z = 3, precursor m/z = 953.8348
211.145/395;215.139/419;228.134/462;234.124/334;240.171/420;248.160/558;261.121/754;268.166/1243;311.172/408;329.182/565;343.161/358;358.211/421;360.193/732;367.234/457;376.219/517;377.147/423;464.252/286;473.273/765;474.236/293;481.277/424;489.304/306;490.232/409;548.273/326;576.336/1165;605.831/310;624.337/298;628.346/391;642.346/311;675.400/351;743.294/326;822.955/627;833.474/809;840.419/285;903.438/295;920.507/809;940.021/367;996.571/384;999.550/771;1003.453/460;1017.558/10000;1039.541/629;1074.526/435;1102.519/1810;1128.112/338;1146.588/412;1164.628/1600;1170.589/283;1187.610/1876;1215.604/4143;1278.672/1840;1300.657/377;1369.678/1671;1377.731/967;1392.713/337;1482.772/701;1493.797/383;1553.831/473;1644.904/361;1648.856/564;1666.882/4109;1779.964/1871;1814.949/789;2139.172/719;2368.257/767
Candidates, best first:
#1 GGLTYNDFLVLPGLVNFPSSAVSLQTK with a sodium ion in place of a proton (+21.982 Da); the site is not settled (90%)
Source protein: Inosine-5'-monophosphate dehydrogenase 4 (IMD4, P50094); Protein positions: 36-62; Neutral mass: 2858.483 Da
Peak assignments: 1017.558 y10; 1215.604 b11; 1187.610 a11; 1278.672 y12; 1102.519 b10; 1369.678 b13; 1164.628 y11; 268.166 int LPG; 576.336 y5; 1377.731 y13; 920.507 y9; 833.474 y8; 999.550 y10-H2O; 2368.257 y22; 1482.772 b14; 822.955 y16 2+; 329.182 b4; 248.160 y2; 376.219 y3; 228.134 b3; 1003.453 b9; 367.234 int VLPG; 1074.526 a10; 481.277 int PGLVN; 358.211 y3-H2O; 215.139 int LT; 311.172 b4-H2O; 211.145 int LP; 628.346 int PGLVNF; 1644.904 y16; 343.161 int PSSA; 675.400 y6; 743.294 b7; 489.304 y4; 474.236 b5-H2O

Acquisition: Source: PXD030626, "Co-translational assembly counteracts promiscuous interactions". Species sampled: Saccharomyces cerevisiae. Experimental condition: material: affinity pull-down eluate. The digest was prepared with trypsin. The mass spectrometer used for acquisition was Orbitrap Fusion Lumos. Peaks come from MaxQuant's processed lists, in which most multiply charged fragments are given as 1+.